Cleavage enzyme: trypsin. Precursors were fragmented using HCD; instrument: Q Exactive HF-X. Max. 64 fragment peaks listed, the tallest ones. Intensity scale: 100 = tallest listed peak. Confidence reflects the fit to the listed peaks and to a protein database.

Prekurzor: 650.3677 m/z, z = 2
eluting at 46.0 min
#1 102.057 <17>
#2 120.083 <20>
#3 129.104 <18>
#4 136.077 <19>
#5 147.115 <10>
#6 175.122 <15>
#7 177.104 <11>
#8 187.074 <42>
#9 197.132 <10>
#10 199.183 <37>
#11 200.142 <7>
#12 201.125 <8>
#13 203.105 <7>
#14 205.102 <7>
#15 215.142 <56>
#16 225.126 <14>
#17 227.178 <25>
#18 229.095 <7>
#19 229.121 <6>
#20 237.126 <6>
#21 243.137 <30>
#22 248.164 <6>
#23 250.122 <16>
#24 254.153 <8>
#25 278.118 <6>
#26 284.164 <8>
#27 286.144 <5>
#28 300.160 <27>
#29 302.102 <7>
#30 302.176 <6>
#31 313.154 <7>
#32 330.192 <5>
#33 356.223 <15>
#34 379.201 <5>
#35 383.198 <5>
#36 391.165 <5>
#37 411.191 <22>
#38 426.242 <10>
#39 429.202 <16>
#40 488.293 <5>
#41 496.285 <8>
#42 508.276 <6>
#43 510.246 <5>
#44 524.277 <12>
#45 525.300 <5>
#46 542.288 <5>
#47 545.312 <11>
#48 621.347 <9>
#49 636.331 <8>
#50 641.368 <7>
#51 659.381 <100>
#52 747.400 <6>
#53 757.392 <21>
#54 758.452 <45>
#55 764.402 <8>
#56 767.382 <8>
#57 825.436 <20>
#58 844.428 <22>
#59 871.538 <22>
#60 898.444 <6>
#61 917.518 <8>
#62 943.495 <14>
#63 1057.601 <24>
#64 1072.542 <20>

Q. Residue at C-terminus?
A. Lysine, symbol K.

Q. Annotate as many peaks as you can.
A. y1+ +K at 147.115 | y7+ at 659.381 | y7++ at 330.192 | y8+ +V at 758.452 | y9+ +I at 871.538 | y11+ +GE at 1057.601 | b2+ +EL at 243.137 | b3+ +G at 300.160 | b4+ +E at 429.202 | b5+ +I at 542.288 | b8+ +VPS at 825.436 | y1-H2O+ at 129.104 | b2-H2O+ at 225.126 | b4-H2O+ at 411.191 | b5-H2O+ at 524.277 | a1+ at 102.057 | a2+ at 215.142 | precursor-H2O++ at 641.368 | GE internal at 187.074 | VP internal at 197.132 | IS internal at 201.125 | VPS internal at 284.164 | PSGA internal at 313.154 | PSGAI internal at 426.242

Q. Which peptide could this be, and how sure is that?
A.
1) ELGEIVPSGAISK, probability 99%

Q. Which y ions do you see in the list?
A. y1, y7, y8, y9 and y11.

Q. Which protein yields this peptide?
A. Probable cell division protein WhiA (whiA, A0AAW9JU02, Carnobacterium maltaromaticum), residues 277 to 289.